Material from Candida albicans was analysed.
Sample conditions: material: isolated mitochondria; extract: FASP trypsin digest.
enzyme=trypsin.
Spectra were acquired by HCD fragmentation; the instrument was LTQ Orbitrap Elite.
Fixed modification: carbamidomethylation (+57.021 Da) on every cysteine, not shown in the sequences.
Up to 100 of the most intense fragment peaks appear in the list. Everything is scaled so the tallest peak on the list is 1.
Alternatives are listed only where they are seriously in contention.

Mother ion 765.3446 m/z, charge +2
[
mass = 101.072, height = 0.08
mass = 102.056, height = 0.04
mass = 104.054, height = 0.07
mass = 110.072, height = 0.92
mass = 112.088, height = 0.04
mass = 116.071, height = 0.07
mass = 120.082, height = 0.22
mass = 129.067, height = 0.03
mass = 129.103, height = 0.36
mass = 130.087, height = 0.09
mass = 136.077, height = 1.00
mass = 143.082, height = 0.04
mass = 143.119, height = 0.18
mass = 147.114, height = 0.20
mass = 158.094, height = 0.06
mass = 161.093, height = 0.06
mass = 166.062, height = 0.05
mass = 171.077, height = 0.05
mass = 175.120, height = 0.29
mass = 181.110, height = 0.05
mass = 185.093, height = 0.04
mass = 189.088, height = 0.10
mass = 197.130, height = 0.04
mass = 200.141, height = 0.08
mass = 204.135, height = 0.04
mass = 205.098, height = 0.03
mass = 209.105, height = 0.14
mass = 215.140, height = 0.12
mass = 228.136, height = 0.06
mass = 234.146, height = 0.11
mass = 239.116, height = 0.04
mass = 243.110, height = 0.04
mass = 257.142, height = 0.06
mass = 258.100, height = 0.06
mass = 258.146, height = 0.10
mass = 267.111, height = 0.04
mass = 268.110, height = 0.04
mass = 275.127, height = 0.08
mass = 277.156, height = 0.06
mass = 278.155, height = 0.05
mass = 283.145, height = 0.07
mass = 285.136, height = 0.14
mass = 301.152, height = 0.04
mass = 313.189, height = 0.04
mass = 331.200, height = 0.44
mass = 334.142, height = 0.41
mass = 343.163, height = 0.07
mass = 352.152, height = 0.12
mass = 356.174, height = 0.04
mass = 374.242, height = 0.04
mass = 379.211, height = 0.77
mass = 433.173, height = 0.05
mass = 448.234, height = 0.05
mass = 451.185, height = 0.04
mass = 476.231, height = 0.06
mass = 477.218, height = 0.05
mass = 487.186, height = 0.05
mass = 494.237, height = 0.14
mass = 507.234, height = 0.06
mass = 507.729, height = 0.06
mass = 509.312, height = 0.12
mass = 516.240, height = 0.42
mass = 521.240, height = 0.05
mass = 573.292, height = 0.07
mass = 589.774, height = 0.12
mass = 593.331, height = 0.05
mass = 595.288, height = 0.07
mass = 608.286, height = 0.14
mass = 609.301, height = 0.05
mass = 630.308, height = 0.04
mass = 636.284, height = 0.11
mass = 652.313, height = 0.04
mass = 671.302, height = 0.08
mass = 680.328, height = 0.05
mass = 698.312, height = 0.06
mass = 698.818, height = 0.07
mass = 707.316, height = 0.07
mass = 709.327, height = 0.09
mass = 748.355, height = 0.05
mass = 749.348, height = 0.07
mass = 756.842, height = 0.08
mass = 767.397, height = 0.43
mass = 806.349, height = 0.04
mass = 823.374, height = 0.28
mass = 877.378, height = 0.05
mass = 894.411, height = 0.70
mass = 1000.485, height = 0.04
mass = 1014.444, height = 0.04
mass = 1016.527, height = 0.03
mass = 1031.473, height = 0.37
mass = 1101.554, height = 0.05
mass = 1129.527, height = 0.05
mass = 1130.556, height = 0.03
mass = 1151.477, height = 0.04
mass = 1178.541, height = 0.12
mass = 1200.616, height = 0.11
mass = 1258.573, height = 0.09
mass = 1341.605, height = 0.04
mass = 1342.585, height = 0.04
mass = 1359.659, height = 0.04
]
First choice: STYFHANNTN(+0.98)GFR
Probability correct: 0.99
Modified residues: deamidation on N10; Formula: C67H92N20O22; Calculated monoisotopic mass: 1528.6695 Da; Explained intensity: 61%; Bonds covered: 10 of 12; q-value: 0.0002; Protein match: Ist2p (IST2, A0A1D8PE41); Protein positions: 253-265; Precursor neutral mass: 1528.675 Da; Stretches of unproven order: S1-T2, G11-F12
Assigned peaks: 175.12 is y1+, 379.21 is y3+, 494.24 is y4+, 595.29 is y5+, 709.33 is y6+, 823.37 is y7+, 894.41 is y8+, 1031.47 is y9+, 516.24 is y9++, 1178.54 is y10+, 589.77 is y10++, 1341.61 is y11+, 671.30 is y11++, 189.09 is b2+, 352.15 is b3+, 636.28 is b5+, 707.32 is b6+, 1151.48 is b10+, 158.09 is y1-NH3+, 476.23 is y4-H2O+, 806.35 is y7-NH3+, 877.38 is y8-NH3+, 1014.44 is y9-NH3+, 507.23 is y9-H2O++, 507.73 is y9-NH3++, 171.08 is b2-H2O+, 334.14 is b3-H2O+, 161.09 is a2+, 608.29 is a5+, 181.11 is int(HA-CO), 205.10 is int(GF), 209.11 is int(HA), 257.14 is int(FH-CO), 285.14 is int(FH), 356.17 is int(FHA), 110.07 is imm H, 112.09 is imm R-NH3, 120.08 is imm F, 136.08 is imm Y